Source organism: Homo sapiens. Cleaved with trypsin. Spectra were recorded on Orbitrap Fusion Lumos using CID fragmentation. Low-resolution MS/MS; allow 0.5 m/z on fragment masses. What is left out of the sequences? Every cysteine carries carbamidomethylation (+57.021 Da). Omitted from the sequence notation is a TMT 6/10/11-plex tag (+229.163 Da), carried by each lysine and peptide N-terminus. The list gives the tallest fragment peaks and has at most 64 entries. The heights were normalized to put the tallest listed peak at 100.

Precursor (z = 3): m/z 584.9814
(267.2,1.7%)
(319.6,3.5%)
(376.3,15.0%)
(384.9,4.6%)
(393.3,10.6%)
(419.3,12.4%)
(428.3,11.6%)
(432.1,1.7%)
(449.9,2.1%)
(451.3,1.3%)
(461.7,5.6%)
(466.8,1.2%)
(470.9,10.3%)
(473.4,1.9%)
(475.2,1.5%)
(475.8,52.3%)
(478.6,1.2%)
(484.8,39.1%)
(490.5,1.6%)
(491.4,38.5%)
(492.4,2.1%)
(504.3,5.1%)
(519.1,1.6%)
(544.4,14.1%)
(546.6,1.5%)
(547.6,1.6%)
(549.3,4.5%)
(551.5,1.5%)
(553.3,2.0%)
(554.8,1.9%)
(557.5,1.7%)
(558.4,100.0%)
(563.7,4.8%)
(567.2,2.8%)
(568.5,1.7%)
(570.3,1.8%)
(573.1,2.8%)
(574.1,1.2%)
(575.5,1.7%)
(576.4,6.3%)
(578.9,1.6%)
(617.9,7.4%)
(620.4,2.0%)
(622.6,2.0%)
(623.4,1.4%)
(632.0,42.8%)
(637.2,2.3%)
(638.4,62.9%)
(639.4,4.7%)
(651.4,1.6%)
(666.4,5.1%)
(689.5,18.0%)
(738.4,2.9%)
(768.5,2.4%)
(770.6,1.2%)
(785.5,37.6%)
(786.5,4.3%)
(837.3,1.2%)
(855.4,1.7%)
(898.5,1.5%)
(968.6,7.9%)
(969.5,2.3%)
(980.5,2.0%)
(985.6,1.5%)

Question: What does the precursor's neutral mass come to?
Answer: 1751.922 Da, from (m/z − 1.00728) × 3.

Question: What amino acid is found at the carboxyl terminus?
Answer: Lysine, K.

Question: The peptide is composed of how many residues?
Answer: The peptide has 12 residues.

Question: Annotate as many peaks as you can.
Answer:
  376.3 y1
  384.9 b6 2+
  393.3 y4 2+
  419.3 b7-H2O 2+
  428.3 b7 2+
  449.9 y5 2+
  475.8 b8-H2O 2+
  484.8 b8 2+
  491.4 y2
  492.4 y2 M+1
  620.4 y3-H2O
  632.0 b10 2+
  638.4 y3
  639.4 b5
  689.5 b11 2+
  785.5 y4
  786.5 y4 M+1
  968.6 b8
  969.5 b8 M+1

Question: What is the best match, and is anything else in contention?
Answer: {"HGGGTESLFFDK": "99%"}